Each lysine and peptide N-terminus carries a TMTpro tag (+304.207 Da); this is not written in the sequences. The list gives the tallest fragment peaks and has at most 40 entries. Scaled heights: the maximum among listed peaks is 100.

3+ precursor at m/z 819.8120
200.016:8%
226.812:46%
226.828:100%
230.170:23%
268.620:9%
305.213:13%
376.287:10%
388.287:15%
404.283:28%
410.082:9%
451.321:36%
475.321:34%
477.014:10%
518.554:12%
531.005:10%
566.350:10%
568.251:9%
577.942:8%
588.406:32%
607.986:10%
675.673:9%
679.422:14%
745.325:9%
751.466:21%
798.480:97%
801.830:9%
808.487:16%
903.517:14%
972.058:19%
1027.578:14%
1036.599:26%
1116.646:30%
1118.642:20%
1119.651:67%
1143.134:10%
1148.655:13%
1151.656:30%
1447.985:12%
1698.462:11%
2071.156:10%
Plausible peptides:
#1 VALYGIDYLM(ox)KDK, 0.99
Chemical formula: C95[13C]21H188N18[15N]6O30S; Monoisotopic mass: 2456.4171 Da; Mass error: -1.2 ppm; Matched intensity: 38%; Observed mass: 2456.414 Da
Annotation: prec-CH4SO 3+ at 798.480 | y1 at 451.321 | b2 at 475.321 | b3 at 588.406 | b1 at 404.283 | b7 at 1036.599 | b4 at 751.466 | b5 at 808.487 | y12 2+ at 1027.578 | whole tag at 305.213 | a1 at 376.287 | y2 at 566.350

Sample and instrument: Protease: trypsin. Measured on Orbitrap Fusion Lumos.